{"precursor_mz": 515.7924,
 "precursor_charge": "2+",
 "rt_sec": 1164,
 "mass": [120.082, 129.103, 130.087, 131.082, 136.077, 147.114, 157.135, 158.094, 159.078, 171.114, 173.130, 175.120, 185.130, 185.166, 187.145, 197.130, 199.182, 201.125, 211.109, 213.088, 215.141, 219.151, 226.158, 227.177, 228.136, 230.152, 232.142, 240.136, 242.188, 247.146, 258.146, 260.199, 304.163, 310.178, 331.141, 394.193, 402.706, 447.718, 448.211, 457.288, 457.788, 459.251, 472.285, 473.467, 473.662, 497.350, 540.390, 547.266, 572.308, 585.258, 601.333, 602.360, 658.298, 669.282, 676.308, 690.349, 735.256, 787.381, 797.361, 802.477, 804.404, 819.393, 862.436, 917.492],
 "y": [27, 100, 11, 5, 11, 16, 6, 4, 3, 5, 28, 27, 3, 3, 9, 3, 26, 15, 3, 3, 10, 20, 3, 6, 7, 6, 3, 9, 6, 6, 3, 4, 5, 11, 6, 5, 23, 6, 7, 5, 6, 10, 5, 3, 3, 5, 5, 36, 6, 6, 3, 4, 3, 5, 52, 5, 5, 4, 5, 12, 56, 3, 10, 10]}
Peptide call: ILKEGWER (prob. 0.99)
PTMs: none
Precursor error: +9.2 ppm
Intensity explained: 37%
Source protein: Structure-specific endonuclease subunit SLX4 (SLX4, Q8IY92)
Location: 508-515
Peak annotations:
m/z 175.120: y1
m/z 304.163: y2
m/z 547.266: y4
m/z 676.308: y5
m/z 804.404: y6
m/z 402.706: y6²⁺
m/z 917.492: y7
m/z 459.251: y7²⁺
m/z 227.177: b2
m/z 158.094: y1-NH3
m/z 658.298: y5-H2O
m/z 787.381: y6-NH3
m/z 394.193: y6-NH3²⁺
m/z 199.182: a2

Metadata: Organism of origin: Homo sapiens. Experimental condition: strain: HEK293T; material: cells; treatment: untreated; extract: tandem affinity purification (streptavidin and S-protein beads). The sample was digested using trypsin. Peptides were fragmented with HCD and the spectra were recorded on Q Exactive.